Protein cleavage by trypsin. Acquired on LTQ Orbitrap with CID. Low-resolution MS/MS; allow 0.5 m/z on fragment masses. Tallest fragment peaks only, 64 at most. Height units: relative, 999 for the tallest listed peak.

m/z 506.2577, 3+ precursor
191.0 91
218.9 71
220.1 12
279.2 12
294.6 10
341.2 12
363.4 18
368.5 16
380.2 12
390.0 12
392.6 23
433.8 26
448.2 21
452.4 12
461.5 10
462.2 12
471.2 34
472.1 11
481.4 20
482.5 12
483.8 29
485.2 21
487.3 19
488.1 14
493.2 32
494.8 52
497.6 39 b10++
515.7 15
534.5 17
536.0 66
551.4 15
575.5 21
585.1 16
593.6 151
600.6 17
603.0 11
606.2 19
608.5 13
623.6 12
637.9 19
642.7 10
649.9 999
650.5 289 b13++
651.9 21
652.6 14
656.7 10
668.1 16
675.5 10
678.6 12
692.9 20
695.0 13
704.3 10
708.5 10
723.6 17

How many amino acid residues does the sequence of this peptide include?
Length: 15 residues.

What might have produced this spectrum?
  GMKLYGSSGISSMAK, probability 95%

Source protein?
Protocadherin Fat 1 (FAT1, Q14517), residues 228 to 242.

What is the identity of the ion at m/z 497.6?
m/z 497.6 corresponds to b10++, i.e. the first 10 residues (GMKLYGSSGI), charge 2+.